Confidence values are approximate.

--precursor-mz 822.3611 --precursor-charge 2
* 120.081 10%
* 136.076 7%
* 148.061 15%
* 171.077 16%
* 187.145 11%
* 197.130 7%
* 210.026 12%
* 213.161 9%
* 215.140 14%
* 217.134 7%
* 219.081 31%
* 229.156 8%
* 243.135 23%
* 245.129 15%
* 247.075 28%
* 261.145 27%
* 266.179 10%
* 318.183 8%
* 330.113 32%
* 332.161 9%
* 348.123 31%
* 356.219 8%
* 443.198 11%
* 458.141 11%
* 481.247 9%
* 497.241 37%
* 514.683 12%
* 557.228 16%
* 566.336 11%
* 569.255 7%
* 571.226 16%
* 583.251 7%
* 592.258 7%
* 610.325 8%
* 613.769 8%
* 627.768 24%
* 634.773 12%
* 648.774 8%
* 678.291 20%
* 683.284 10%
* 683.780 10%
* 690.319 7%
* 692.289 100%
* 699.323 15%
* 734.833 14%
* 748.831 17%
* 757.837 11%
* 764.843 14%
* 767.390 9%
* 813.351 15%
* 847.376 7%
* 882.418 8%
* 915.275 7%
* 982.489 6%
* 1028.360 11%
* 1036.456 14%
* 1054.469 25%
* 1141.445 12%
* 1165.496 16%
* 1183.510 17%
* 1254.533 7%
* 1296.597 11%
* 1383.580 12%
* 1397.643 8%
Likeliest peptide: DMTLEGDDLILEIE and a potassium ion in place of a proton (+37.956 Da), position not fixed by the fragments
Conf.: 0.90
Protein match: Pyruvate carboxylase, mitochondrial (PC, P11498)
Organism: Homo sapiens
What each peak is:
y1	148.06
a2	219.08
y2-H2O	243.14
b2	247.08
y2	261.15
b3-H2O	330.11
b3	348.12
int. ILE	356.22
b4-H2O	443.20
p-H2O++	813.35
y7	882.42
b8	915.28
b9	1028.36
y9-H2O	1036.46
y9	1054.47
b10	1141.45
y10-H2O	1165.50
y10	1183.51
b11	1254.53
y11	1296.60
b12	1383.58
y12	1397.64

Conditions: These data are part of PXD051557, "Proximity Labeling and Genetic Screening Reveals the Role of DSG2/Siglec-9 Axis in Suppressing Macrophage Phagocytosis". Biological source: Homo sapiens. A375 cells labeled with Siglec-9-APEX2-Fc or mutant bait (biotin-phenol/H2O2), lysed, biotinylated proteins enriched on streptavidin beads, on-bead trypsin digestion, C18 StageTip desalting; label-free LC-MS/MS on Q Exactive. The proteins were cleaved with trypsin. The instrument in this experiment was Q Exactive; ions were fragmented by HCD.